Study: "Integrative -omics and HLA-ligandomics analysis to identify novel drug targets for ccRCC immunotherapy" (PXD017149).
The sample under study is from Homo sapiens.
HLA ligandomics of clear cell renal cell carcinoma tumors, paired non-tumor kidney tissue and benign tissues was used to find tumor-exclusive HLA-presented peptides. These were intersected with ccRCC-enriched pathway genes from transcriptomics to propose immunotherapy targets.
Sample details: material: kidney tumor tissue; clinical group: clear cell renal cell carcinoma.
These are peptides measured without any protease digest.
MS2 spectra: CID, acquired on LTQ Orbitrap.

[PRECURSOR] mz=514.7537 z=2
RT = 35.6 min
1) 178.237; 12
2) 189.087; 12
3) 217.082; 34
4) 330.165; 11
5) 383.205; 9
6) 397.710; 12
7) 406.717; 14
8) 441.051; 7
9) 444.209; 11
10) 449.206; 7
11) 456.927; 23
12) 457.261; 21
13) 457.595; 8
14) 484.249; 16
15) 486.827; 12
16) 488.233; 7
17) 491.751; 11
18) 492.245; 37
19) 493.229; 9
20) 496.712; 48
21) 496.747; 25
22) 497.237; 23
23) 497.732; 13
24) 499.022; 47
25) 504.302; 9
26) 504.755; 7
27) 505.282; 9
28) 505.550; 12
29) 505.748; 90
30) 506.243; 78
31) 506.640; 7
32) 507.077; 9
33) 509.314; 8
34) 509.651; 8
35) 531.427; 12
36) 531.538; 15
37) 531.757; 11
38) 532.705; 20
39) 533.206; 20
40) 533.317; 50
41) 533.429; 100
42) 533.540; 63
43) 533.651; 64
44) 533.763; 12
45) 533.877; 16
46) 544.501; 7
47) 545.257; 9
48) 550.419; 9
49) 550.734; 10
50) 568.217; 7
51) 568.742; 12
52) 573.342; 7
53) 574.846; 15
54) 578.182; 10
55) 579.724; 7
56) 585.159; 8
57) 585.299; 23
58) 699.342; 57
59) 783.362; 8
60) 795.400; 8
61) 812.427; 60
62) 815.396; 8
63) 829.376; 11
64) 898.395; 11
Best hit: SEINTTHNL
Est. probability: 0.99
Mods: none; Monoisotopic mass: 1027.4934 Da; Precursor mass error: -0.6 ppm; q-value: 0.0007; From protein: Protein prune homolog 2 (PRUNE2, Q8WUY3); Position in protein: 1042-1050; Organism: Homo sapiens; Observed mass: 1027.493 Da
Peak assignments: {"y3": 383.205, "y4": 484.249, "y5": 585.299, "y6": 699.342, "y7": 812.427, "y7^2": 406.717, "b2": 217.082, "b3": 330.165, "b4": 444.209, "b5": 545.257, "b7": 783.362, "b8^2": 449.206, "y7-NH3": 795.400, "y7-H2O^2": 397.710, "a2": 189.087, "p-H2O^2": 505.748, "p-NH3^2": 506.243}